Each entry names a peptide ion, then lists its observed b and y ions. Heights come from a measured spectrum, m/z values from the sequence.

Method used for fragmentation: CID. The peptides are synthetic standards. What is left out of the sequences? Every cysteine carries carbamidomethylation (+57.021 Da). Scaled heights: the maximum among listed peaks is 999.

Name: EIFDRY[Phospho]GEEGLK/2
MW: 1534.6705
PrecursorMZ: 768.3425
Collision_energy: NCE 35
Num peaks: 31
243.134 20 b2
260.197 80 y2
317.218 450 y3
390.202 80 b3
438.181 10 y7^2
446.261 470 y4
452.684 30 b6^2
481.194 30 b7^2
505.229 120 b4
516.232 999 y8^2
545.716 60 b8^2
573.745 360 y9^2
575.304 80 y5
610.237 110 b9^2
632.325 120 y6
638.748 350 b10^2
647.279 789 y10^2
661.330 290 b5
695.290 370 b11^2
703.821 849 y11^2
875.355 160 y7
904.360 100 b6
961.382 100 b7
1031.456 270 y8
1090.424 280 b8
1146.483 110 y9
1219.467 340 b9
1276.488 170 b10
1293.551 110 y10
1389.572 400 b11
1406.635 60 y11

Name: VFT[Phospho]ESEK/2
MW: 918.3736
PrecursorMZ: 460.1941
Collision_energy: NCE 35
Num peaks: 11
147.113 60 y1
247.144 360 b2
276.155 40 y2
363.187 140 y3
428.158 210 b3
492.230 170 y4
557.201 40 b4
644.233 40 b5
673.244 999 y5
773.275 50 b6
820.312 450 y6

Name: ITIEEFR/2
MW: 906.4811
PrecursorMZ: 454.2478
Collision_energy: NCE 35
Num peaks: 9
175.119 20 y1
215.139 340 b2
322.187 130 y2
347.182 190 y5^2
397.706 30 y6^2
580.273 340 y4
586.308 20 b5
693.357 999 y5
794.404 170 y6

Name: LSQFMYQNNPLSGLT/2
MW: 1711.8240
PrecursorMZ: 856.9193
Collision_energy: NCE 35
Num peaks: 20
329.182 111 b3
377.203 111 y4
476.250 166 b4
490.287 111 y5
587.340 666 y6
607.291 500 b5
701.383 777 y7
770.354 999 b6
815.426 610 y8
898.413 388 b7
943.484 999 y9
1012.456 444 b8
1106.548 943 y10
1126.499 555 b9
1223.551 55 b10
1237.588 277 y11
1336.635 277 b11
1384.657 166 y12
1423.667 111 b12
1480.689 333 b13

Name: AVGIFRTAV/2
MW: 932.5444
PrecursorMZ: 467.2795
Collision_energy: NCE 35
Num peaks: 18
171.113 230 b2
189.123 20 y2
228.134 120 b3
290.171 20 y3
341.218 360 b4
353.716 10 y6^2
373.221 20 b7^2
382.227 120 y7^2
408.740 549 b8^2
431.761 60 y8^2
446.272 110 y4
488.287 40 b5
593.341 999 y5
644.388 50 b6
706.425 70 y6
745.436 50 b7
763.446 989 y7
816.473 190 b8

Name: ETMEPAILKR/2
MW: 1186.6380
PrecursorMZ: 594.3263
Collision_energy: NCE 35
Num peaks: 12
303.214 25 y2
349.240 175 y6^2
362.138 25 b3
416.298 125 y3
479.281 200 y8^2
491.181 100 b4
529.382 150 y4
697.472 999 y6
772.355 25 b7
826.515 150 y7
885.439 25 b8
957.555 125 y8

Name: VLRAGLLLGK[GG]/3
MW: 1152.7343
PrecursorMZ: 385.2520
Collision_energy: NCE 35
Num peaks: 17
185.134 10 b3^2
213.160 10 b2
216.134 290 y3^2
261.156 120 y1
272.676 80 y4^2
305.705 40 b6^2
318.177 979 y2
362.247 420 b7^2
369.261 90 b3
418.789 999 b8^2
431.261 290 y3
447.300 70 b9^2
471.298 40 y8^2
527.840 10 y9^2
544.345 10 y4
610.404 120 b6
723.488 330 b7

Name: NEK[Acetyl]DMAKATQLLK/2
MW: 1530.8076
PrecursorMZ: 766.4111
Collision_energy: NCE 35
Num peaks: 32
244.093 40 b2
260.197 100 y2
337.216 30 y6^2
373.281 100 y3
401.263 50 y7^2
414.198 310 b3
430.203 20 b7^2
501.340 120 y4
502.302 40 y9^2
516.245 10 b9^2
529.225 150 b4
559.816 50 y10^2
580.274 100 b10^2
602.387 240 y5
636.816 190 b11^2
644.868 999 y11^2
660.266 120 b5
673.424 849 y6
693.358 190 b12^2
709.390 240 y12^2
731.303 390 b6
801.519 370 y7
859.398 110 b7
872.556 410 y8
930.435 140 b8
1003.597 629 y9
1031.483 170 b9
1118.624 719 y10
1159.541 190 b10
1272.625 220 b11
1288.729 120 y11
1385.709 330 b12

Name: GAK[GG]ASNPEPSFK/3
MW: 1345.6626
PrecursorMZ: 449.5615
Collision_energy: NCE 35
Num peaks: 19
239.637 50 y4^2
265.140 10 b5^2
322.162 100 b6^2
352.684 999 y6^2
371.204 130 b3
409.706 30 y7^2
435.209 490 b8^2
442.241 50 b4
478.266 719 y4
488.740 50 y9^2
527.252 20 b10^2
529.273 50 b5
600.786 60 b11^2
607.309 30 y5
609.809 150 y10^2
643.316 250 b6
645.328 20 y11^2
704.361 320 y6
869.411 10 b8

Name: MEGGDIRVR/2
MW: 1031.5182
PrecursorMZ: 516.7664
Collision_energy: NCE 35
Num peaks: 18
175.119 90 y1
261.090 120 b2
272.190 799 y4^2
274.187 60 y2
318.112 20 b3
329.703 30 y5^2
358.214 10 y6^2
386.725 999 y7^2
430.288 20 y3
451.246 100 y8^2
490.160 270 b5
543.373 470 y4
658.399 10 y5
715.421 10 y6
759.345 60 b7
772.442 100 y7
858.414 110 b8
901.485 20 y8